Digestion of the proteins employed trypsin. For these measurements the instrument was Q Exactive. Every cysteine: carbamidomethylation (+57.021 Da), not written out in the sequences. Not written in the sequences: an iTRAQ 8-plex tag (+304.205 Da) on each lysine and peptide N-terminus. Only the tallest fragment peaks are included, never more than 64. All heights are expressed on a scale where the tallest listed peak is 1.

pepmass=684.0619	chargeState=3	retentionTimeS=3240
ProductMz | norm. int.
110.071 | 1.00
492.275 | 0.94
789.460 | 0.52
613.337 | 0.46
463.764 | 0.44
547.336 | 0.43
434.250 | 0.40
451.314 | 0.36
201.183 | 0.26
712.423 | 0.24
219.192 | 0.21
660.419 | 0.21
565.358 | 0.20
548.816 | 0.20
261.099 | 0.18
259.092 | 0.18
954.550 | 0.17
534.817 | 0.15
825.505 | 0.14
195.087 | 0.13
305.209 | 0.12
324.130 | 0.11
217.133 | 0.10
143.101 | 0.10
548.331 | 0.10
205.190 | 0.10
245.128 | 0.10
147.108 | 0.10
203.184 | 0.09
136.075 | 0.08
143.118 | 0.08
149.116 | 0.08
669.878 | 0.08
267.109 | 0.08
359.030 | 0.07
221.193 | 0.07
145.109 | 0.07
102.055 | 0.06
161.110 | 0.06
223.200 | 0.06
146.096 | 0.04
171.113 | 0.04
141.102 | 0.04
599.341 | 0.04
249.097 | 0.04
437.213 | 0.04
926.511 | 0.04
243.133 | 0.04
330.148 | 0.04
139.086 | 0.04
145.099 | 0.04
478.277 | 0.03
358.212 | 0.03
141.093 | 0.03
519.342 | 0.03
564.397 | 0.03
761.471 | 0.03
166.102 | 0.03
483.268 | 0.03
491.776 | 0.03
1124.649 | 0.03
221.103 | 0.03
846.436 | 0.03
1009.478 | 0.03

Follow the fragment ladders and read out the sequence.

With m/z 684.0619 and charge 3+, the precursor has a neutral mass of 2049.164 Da.

From the C-terminus, the y series, with water plus one proton (19.018) as its origin:
y1 451.314: +432.296 = K(+304.21)
y2 565.358: +114.044 = N
y3 712.423: +147.065 = F
y4 825.505: +113.082 = L/I
y5 954.550: +129.045 = E
y7 1124.649: +170.099 = perhaps A + V, or G + L/I (order unknown)
Spacing between the final y ion and MH+: 925.52 = a stretch of undetermined residues

b series from the N-terminal end, starting value H+ (1.007):
b1 434.250: +433.243 = E with the terminal +304.21
b2 547.336: +113.086 = L/I
b3 660.419: +113.083 = L/I
b4 789.460: +129.041 = E
b5 926.511: +137.051 = H

What the steps support is ELLEH<170.099>ELFNK; they leave the rest open. Leu and Ile weigh the same, so both are written L.

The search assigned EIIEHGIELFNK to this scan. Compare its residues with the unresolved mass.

The gap of 170.099 is GI, calculated 170.106.
The whole peptide comes to 2049.172 Da, against 2049.164 measured.

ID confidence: 99%
Explained peaks:
| m/z | ion |
|---|---|
| 451.31 | y1 |
| 565.36 | y2 |
| 712.42 | y3 |
| 825.51 | y4 |
| 954.55 | y5 |
| 1124.65 | y7 |
| 434.25 | b1 |
| 547.34 | b2 |
| 660.42 | b3 |
| 789.46 | b4 |
| 926.51 | b5 |
| 463.76 | b5++ |
| 492.28 | b6++ |
| 548.82 | b7++ |
| 613.34 | b8++ |
| 669.88 | b9++ |
| 548.33 | y2-NH3 |
| 483.27 | b6-H2O++ |
| 519.34 | a2 |
| 761.47 | a4 |
| 143.12 | int. GI-CO |
| 171.11 | int. GI |
| 195.09 | int. HG |
| 243.13 | int. IE |
| 249.10 | int. EH-H2O |
| 267.11 | int. EH |
| 324.13 | int. EHG |
| 437.21 | int. IEHG |
| 102.06 | imm. E |
| 110.07 | imm. H |
| 305.21 | tag ion |